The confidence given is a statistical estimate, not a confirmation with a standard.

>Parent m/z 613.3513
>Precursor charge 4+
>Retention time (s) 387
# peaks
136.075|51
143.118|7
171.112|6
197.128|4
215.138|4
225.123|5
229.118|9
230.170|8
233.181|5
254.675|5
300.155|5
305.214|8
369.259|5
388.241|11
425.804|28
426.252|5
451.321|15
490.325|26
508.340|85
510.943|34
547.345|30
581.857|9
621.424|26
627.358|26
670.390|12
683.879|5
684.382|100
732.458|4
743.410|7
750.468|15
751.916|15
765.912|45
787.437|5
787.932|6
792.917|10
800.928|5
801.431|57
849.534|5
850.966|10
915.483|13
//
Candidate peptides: {"[TMTpro]-K[TMTpro]IENC[Carbamidomethyl]NYAVELGK[TMTpro]": "50%", "[TMTpro]-K[TMTpro]LENC[Carbamidomethyl]NYAVELGK[TMTpro]": "50%"}
The sequence fits with Ile and with Leu.
Observed mass: 2449.376 Da
Marked peaks (top candidate): imm Y = 136.075; AV-CO internal = 143.118; AV internal = 171.112; VE internal = 229.118; y2 2+ = 254.675; AVE internal = 300.155; intact tag = 305.214; b1 2+ = 369.259; b2 2+ = 425.804; y1 = 451.321; b3 2+ = 490.325; y2 = 508.340; b4 2+ = 547.345; y3 = 621.424; b5 2+ = 627.358; b6 2+ = 684.382; y4-H2O = 732.458; y4 = 750.468; b7 2+ = 765.912; b8-NH3 2+ = 792.917; b8 2+ = 801.431; y5 = 849.534; b9 2+ = 850.966; b10 2+ = 915.483

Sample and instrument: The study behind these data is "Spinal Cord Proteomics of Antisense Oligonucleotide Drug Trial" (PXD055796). The sample was prepared from Homo sapiens. Conditions of this sample: run type: fraction series; material: spinal cord tissue; extract: high-pH reversed-phase peptide fraction; fraction: 05. Digestion was done with trypsin. MS/MS on Orbitrap Astral, fragmentation by HCD.